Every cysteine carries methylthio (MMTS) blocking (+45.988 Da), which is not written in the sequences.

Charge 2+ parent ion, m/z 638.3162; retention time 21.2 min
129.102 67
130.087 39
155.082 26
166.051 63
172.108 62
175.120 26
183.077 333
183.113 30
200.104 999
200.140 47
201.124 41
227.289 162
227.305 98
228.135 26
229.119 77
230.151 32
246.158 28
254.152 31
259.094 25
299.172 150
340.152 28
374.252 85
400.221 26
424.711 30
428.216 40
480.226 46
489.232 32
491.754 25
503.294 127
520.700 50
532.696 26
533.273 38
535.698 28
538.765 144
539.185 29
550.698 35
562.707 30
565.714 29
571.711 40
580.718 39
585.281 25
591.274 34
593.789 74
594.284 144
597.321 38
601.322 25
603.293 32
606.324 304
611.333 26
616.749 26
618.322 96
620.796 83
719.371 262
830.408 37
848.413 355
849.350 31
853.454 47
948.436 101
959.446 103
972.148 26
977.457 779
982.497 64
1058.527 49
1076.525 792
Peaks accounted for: 374.252 y3 | 503.294 y4 | 618.322 y5 | 719.371 y6 | 848.413 y7 | 424.711 y7++ | 977.457 y8 | 489.232 y8++ | 1076.525 y9 | 538.765 y9++ | 200.104 b2 | 299.172 b3 | 428.216 b4 | 129.102 y1-H2O | 130.087 y1-NH3 | 830.408 y7-H2O | 959.446 y8-H2O | 480.226 y8-H2O++ | 593.789 y10-H2O++ | 594.284 y10-NH3++ | 183.077 b2-NH3 | 172.108 a2 | 400.221 a4 | 200.140 int(QV-CO) | 201.124 int(VE-CO) | 228.135 int(QV) | 229.119 int(VE) | 259.094 int(EE)
Shortlist:
#1 AQVEETDEARK, 90%
Modified residues: none
Chemical formula: C51H86N16O22
Precursor error: +5.9 ppm
Residues the ladder does not order: A1-Q2, A9-K11

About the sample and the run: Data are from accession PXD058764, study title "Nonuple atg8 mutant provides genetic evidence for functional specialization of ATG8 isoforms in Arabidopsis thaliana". Sample organism: Arabidopsis thaliana. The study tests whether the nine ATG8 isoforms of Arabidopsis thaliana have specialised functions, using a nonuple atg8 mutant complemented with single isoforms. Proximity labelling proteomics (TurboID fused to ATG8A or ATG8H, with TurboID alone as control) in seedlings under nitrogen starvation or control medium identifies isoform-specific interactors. Conditions of this sample: strain: Col-0; material: seedlings, 7-day-old; extract: streptavidin pull-down of biotinylated proteins, on-bead trypsin digest. Enzyme: trypsin. Run on Orbitrap Exploris 480, fragmented with HCD.